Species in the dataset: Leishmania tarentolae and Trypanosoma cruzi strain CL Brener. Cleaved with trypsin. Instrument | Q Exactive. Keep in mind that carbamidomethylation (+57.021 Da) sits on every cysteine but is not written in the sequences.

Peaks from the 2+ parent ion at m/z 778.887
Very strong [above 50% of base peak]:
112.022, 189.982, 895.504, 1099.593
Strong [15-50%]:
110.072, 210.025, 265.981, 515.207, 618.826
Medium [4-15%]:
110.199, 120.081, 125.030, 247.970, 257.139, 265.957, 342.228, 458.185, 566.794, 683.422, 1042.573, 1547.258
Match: (ac)-MFHGFPDVQIAPR
ID confidence: very likely, 90%
Modifications: acetylation on the N-terminus | Chemical formula: C72H105N19O18S | Monoisotopic mass: 1555.7606 Da | Matched intensity: 51% | Bond coverage: 5 of 12 | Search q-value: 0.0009 | Precursor neutral mass: 1555.759 Da
Ions assigned: [(110.072, "imm. H"), (120.081, "imm. F"), (458.185, "b3"), (515.207, "b4"), (618.826, "y11++"), (683.422, "y6"), (895.504, "y8"), (1042.573, "y9"), (1099.593, "y10")]